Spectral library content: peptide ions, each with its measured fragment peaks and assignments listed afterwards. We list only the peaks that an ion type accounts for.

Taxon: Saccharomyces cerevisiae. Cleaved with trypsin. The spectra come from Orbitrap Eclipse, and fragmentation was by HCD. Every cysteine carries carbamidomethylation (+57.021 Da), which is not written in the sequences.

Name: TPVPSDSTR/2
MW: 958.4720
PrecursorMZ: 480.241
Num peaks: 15
169.132 9 PV-CO internal
171.112 12 a2
175.117 3 y1
197.127 5 PV internal
199.107 21 b2
280.165 3 b3-H2O
298.175 16 b3
331.658 24 y6^2+
363.196 16 y3
381.193 5 y7^2+
471.729 24 precursor-NH3^2+
478.224 16 y4
565.256 11 y5
662.309 100 y6
761.377 14 y7
Estimated confidence: 99%

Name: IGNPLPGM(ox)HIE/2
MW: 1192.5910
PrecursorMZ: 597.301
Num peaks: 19
171.112 8 b2
285.155 19 b3
325.185 5 NPL internal
350.157 7 y6^2+
365.181 9 b4-NH3
382.208 10 b4
398.202 6 y3
439.173 8 PGM(ox)H internal
455.227 10 y8^2+
467.297 9 a5
478.266 8 b5-NH3
495.293 7 b5
552.257 16 PGM(ox)HI internal
635.314 27 y6-CH4SO
699.310 100 y6
812.389 4 y7
845.454 9 y8-CH4SO
909.449 29 y8
1080.508 8 y10
Estimated confidence: 98%